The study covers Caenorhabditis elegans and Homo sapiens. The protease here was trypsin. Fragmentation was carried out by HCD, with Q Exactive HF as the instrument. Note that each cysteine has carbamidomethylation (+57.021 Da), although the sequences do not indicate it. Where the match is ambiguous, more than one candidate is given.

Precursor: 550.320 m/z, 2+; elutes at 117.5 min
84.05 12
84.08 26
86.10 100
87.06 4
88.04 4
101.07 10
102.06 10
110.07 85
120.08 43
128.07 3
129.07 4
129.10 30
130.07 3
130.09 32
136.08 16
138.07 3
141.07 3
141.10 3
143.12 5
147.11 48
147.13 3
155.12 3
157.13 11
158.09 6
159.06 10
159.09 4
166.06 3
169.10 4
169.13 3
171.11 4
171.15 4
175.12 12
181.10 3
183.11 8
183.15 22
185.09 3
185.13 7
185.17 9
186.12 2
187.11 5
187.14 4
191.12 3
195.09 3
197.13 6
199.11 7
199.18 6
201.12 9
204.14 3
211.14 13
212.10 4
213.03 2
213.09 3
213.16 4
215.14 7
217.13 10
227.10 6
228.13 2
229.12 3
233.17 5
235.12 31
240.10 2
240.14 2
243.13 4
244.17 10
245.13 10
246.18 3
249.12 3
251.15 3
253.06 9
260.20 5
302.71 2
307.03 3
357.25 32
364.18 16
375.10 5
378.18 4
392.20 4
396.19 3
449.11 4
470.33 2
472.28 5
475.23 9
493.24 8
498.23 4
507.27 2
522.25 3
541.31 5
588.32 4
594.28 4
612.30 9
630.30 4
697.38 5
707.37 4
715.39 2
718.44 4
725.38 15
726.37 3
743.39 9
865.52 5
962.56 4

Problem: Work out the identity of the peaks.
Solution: 84.08 imm. K-17; 86.10 imm. L/I; 110.07 imm. H; 120.08 imm. F; 129.10 y1-18; 130.09 y1-17; 147.11 y1; 183.15 internal IP-28; 187.14 internal TI-28; 197.13 internal TI-18; 211.14 internal IP; 215.14 internal TI; 217.13 internal PF-28; 235.12 b2; 245.13 internal PF; 249.12 internal FT; 260.20 y2; 357.25 y3; 364.18 b3-18; 378.18 internal FFT-18; 392.20 internal PFF; 396.19 internal FFT; 470.33 y4; 493.24 internal PFFT; 541.31 parent-18^2; 612.30 b5-18; 630.30 b5; 715.39 a6; 718.44 y6; 725.38 b6-18; 743.39 b6; 865.52 y7; 962.56 y8

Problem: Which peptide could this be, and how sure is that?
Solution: HPFFTIPIK - high

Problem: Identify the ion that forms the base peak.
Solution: The m/z 86.10 peak is imm. L/I, meaning the immonium ion of leucine or isoleucine.

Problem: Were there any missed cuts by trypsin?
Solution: There are none.

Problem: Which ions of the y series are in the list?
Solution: y1, y2, y3, y4, y6, y7 and y8.